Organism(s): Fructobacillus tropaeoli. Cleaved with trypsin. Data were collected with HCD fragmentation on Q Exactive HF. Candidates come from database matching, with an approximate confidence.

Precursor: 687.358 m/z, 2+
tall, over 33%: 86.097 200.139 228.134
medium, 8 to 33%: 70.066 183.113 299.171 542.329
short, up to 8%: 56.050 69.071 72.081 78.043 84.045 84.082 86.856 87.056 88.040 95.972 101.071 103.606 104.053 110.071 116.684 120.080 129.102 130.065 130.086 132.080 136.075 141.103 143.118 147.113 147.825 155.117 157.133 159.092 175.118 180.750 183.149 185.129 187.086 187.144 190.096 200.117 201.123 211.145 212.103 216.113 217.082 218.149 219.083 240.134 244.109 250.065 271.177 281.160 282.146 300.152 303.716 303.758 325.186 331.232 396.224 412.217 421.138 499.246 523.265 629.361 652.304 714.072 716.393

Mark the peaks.
147.113 = y1, 218.149 = y2, 331.232 = y3, 542.329 = y5, 629.361 = y6, 716.393 = y7, 228.134 = b2, 299.171 = b3, 129.102 = y1-H2O, 130.086 = y1-NH3, 201.123 = y2-NH3, 281.160 = b3-H2O, 282.146 = b3-NH3, 87.056 = a1, 200.139 = a2, 271.177 = a3, 157.133 = int. IA-CO, 185.129 = int. IA, 212.103 = int. PN, 300.152 = int. ALD, 325.186 = int. PNI, 396.224 = int. PNIA, 412.217 = int. SPNI, 421.138 = int. DMSS, 70.066 = immonium P, 84.082 = immonium K-NH3, 86.097 = immonium L/I, 88.040 = immonium D, 104.053 = immonium M

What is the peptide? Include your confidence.
NIALDMSSPNIAK, probability 0.99

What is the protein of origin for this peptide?
Arginine--tRNA ligase (argS, A0ABM9MSD0), residues 113 to 125.

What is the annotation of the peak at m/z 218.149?
m/z 218.149 represents y2, namely the last 2 residues (AK), charge 1+.